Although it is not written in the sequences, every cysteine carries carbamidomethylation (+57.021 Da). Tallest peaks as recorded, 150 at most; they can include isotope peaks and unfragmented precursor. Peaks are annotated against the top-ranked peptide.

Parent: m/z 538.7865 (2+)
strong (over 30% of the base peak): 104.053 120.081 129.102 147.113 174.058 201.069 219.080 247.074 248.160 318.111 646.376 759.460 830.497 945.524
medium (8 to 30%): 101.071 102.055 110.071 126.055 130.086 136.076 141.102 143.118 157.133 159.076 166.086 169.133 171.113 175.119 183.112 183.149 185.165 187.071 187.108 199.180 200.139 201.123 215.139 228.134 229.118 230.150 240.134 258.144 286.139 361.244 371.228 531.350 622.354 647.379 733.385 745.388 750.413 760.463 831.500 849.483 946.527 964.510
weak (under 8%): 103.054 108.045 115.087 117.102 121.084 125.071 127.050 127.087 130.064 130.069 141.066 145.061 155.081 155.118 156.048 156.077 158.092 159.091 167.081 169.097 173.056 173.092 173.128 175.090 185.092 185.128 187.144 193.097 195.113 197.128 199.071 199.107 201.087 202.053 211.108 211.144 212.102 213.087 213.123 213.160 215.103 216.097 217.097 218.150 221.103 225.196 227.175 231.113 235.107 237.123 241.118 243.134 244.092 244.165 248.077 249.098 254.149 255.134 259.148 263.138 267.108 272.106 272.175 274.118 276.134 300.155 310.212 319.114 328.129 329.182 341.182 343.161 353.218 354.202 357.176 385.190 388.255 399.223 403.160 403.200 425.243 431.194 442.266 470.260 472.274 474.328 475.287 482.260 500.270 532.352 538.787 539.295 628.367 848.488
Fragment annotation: 147.113: y1+ +K, 248.160: y2+ +T, 361.244: y3+ +L, 474.328: y4+ +L, 531.350: y5+ +G, 646.376: y6+ +N[+0.9840], 759.460: y7+ +L, 830.497: y8+ +A, 945.524: y9+ +D, 247.074: b2+ +MD, 318.111: b3+ +A, 431.194: b4+ +L, 129.102: y1-H2O+, 130.086: y1-NH3+, 230.150: y2-H2O+, 628.367: y6-H2O+, 371.228: y7-H2O++, 219.080: a2+, 403.200: a4+, 538.787: precursor++, 143.118: internal GL-CO, 145.061: internal N[+0.9840]G-CO, 157.133: internal AL-CO, 159.076: internal DA-CO, 171.113: internal GL, 173.056: internal N[+0.9840]G, 185.128: internal AL, 187.071: internal DA, 187.144: internal LT-CO, 197.128: internal LT-H2O, 199.180: internal LL-CO, 201.123: internal LN[+0.9840]-CO, 215.139: internal LT, 227.175: internal LL, 229.118: internal LN[+0.9840], 286.139: internal LN[+0.9840]G, 300.155: internal DAL, 357.176: internal ALN[+0.9840]G, 399.223: internal LN[+0.9840]GL, 104.053: imm(M), 248.077: b2+ isotope, 319.114: b3+ isotope, 532.352: y5+ isotope, 647.379: y6+ isotope, 760.463: y7+ isotope, 831.500: y8+ isotope, 946.527: y9+ isotope
Proposed sequence: MDALN[+0.9840]GLLTK, 99%
Calculated mass: 1075.5583 Da
Precursor error: +0.1 ppm
Intensity explained: 55%
Backbone bonds with an ion: 9 of 9
Protein: cytochrome-c oxidase (cox2, Q8HN46)
Protein positions: 175-184
Species: Brugia malayi
Residues whose order the peaks leave open: none

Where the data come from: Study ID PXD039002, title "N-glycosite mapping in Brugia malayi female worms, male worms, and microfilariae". Origin (species): Brugia malayi. Conditions of this sample: material: microfilariae; time: microfilariae; treatment: PNGase F deglycosylation in 18O water; extract: total tryptic peptides (no enrichment). Cleaved with trypsin. Instrument and fragmentation method: Q Exactive, HCD.